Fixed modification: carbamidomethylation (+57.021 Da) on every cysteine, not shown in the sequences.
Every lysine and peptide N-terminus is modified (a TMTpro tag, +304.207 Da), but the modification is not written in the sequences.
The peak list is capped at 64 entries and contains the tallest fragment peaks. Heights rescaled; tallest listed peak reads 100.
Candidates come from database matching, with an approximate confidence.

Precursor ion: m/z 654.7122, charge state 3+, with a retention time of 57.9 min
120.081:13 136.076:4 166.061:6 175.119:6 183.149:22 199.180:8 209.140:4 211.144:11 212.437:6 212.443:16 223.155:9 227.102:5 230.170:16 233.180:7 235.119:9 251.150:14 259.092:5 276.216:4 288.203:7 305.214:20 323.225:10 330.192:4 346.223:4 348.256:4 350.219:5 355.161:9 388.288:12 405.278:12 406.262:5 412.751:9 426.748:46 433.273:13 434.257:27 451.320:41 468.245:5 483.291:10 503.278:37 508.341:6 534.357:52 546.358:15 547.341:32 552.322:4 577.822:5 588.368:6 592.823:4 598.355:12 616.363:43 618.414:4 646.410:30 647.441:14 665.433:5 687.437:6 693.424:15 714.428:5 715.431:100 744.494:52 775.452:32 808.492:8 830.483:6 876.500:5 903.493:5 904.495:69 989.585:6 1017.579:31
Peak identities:
  904.50 b5
  744.49 y4-CH4SO
  534.36 y2-CH4SO
  451.32 y1
  775.45 b4
  547.34 b2
  1017.58 b6
  646.41 b3
  434.26 b1
  305.21 intact tag
  693.42 y3-H2O
  647.44 y3-CH4SO
  598.36 y2
  808.49 y4
  989.59 a6
  577.82 b7^2
  406.26 a1
  876.50 a5
  618.41 a3
Assignment: ELVEELHPLM(ox)K
Certainty: almost certain
Modifications: oxidation on M10
Formula: C76[13C]14H150N16[15N]4O25S
Theoretical neutral mass: 1961.1153 Da
Error: -0.3 ppm
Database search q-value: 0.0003
Species: Rattus norvegicus

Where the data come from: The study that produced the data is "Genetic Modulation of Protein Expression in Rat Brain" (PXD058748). Species: Rattus norvegicus. Recorded for this sample: material: whole brain. Digestion of the proteins employed trypsin. Note that the data were acquired on Orbitrap Fusion with HCD fragmentation.